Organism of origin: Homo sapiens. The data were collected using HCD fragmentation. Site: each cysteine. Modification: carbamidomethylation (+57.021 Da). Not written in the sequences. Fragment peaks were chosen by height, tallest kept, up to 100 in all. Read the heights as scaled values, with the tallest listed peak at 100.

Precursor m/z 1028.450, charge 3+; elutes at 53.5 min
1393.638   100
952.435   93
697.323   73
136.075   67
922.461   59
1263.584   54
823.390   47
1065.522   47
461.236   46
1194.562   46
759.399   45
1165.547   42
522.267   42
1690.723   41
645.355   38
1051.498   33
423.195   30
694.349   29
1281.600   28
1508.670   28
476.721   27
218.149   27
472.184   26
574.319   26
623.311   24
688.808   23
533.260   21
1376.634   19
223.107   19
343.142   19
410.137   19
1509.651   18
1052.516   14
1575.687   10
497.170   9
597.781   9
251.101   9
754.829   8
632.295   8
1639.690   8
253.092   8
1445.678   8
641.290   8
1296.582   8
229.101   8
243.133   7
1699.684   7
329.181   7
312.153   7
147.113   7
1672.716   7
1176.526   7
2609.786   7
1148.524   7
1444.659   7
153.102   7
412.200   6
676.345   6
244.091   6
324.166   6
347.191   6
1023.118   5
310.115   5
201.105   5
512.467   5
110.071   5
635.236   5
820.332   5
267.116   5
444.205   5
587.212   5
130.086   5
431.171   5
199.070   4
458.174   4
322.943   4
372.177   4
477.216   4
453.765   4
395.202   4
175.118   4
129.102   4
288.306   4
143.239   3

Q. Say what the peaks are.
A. 147.113 is y1, 218.149 is y2, 347.191 is y3, 461.236 is y4, 574.319 is y5, 645.355 is y6, 759.399 is y7, 922.461 is y8, 1051.498 is y9, 1165.547 is y10, 1296.582 is y11, 1393.638 is y12, 697.323 is y12++, 1508.670 is y13, 754.829 is y13++, 1639.690 is y14, 253.092 is b2, 310.115 is b3, 423.195 is b4, 522.267 is b5, 623.311 is b6, 694.349 is b7, 823.390 is b8, 412.200 is b8++, 952.435 is b9, 476.721 is b9++, 1065.522 is b10, 533.260 is b10++, 1194.562 is b11, 597.781 is b11++, 1281.600 is b12, 641.290 is b12++, 1444.659 is b13, 1575.687 is b14, 1690.723 is b15, 129.102 is y1-H2O, 130.086 is y1-NH3, 329.181 is y3-H2O, 444.205 is y4-NH3, 1148.524 is y10-NH3, 688.808 is y12-NH3++, 676.345 is b7-H2O, 1263.584 is b12-H2O, 632.295 is b12-H2O++, 1672.716 is b15-H2O, 395.202 is a4, 201.105 is internal-PM-CO, 223.107 is internal-SY-CO, 229.101 is internal-PM, 243.133 is internal-EL, 244.091 is internal-NE, 251.101 is internal-SY, 343.142 is internal-PMN, 372.177 is internal-EEL, 410.137 is internal-YMD, 472.184 is internal-PMNE, 497.170 is internal-SYMD, 110.071 is imm(H), 136.075 is imm(Y)

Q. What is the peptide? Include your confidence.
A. {"HDGIVTAEELESYMDPMNEYNALNEAK": "99%"}

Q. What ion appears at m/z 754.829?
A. m/z 754.829 is identified as y13++, representing the last 13 residues (DPMNEYNALNEAK), charge 2+.